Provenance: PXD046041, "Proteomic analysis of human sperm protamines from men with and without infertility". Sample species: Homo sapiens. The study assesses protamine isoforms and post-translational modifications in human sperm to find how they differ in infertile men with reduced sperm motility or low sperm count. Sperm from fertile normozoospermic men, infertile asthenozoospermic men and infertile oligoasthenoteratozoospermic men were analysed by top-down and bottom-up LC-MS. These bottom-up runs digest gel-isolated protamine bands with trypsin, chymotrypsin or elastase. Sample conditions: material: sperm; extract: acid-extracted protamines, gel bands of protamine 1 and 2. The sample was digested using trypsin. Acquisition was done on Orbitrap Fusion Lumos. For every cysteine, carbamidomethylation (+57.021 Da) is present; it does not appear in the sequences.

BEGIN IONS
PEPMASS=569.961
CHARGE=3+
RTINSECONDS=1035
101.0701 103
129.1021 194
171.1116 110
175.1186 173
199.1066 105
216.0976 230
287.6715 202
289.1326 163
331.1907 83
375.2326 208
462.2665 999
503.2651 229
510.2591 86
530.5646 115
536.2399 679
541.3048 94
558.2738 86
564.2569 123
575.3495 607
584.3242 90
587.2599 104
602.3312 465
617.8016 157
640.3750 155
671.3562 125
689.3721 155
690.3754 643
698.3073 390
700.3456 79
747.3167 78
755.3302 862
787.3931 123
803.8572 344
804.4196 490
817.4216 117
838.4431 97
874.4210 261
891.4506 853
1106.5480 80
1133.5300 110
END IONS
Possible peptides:
1) CKTLVSQSNDLSSLR (confident)
Modified residues: only the fixed ones
Cleavages seen: 11 of 14
Protein match: Sperm acrosome-associated protein 9 (SPACA9, Q96E40)
Taxon: Homo sapiens
Residues the ladder does not order: C1-K2, T3-L4, S13-L14
Identified fragments: {"101.0701": "imm(Q)", "175.1186": "y1+", "216.0976": "int(SQ)", "289.1326": "b2+", "375.2326": "y3+", "462.2665": "y4+", "503.2651": "b4+", "510.2591": "y9++", "575.3495": "y5+", "584.3242": "b5-H2O+", "602.3312": "b5+", "671.3562": "b6-H2O+", "690.3754": "y6+", "787.3931": "y7-NH3+", "804.4196": "y7+", "817.4216": "b7+", "874.4210": "y8-NH3+", "891.4506": "y8+", "1106.5480": "y10+", "1133.5300": "b10+"}